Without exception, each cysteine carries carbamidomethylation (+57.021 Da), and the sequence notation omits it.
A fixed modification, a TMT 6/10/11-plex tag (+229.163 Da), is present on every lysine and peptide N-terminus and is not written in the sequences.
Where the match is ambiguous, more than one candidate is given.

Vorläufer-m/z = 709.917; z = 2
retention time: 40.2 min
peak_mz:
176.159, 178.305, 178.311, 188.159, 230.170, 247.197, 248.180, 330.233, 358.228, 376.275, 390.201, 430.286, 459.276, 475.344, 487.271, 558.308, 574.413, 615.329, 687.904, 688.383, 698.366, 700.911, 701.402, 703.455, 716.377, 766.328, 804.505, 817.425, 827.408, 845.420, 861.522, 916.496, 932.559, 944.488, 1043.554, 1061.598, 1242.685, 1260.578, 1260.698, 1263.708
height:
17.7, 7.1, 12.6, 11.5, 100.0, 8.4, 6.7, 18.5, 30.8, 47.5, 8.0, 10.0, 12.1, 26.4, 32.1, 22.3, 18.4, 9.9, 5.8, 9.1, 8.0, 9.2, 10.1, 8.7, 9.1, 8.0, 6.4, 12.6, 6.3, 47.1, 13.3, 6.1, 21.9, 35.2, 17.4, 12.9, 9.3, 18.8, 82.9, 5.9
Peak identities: 376.275 is y_1 +K | 475.344 is y_2 +V | 574.413 is y_3 +V | 703.455 is y_4 +E | 804.505 is y_5 +T | 861.522 is y_6 +G | 932.559 is y_7 +A | 1061.598 is y_8 +E | 358.228 is b_1 +Q | 487.271 is b_2 +E | 558.308 is b_3 +A | 615.329 is b_4 +G | 716.377 is b_5 +T | 845.420 is b_6 +E | 944.488 is b_7 +V | 1043.554 is b_8 +V | 698.366 is b_5-H2O | 827.408 is b_6-H2O | 330.233 is a_1 | 459.276 is a_2 | 688.383 is a_5 | 817.425 is a_6 | 916.496 is a_7 | 700.911 is precursor-H2O^2+ | 701.402 is precursor-NH3^2+ | 230.170 is whole tag
Call: QEAGTEVVK - 99%
Modifications: only the fixed ones; Molecular formula: C56[13C]8H109N13[15N]2O20; Calculated mass: 1417.8182 Da; Intensity explained: 72%; Source protein: Malate dehydrogenase, mitochondrial (Mdh2, P08249); Location: 231-239; Organism: Mus musculus; Observed mass: 1417.819 Da

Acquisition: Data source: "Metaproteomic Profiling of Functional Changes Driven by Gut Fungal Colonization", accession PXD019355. Sample from Mus musculus. Protease: trypsin. MS instrument: Orbitrap Fusion Lumos | fragmentation: HCD.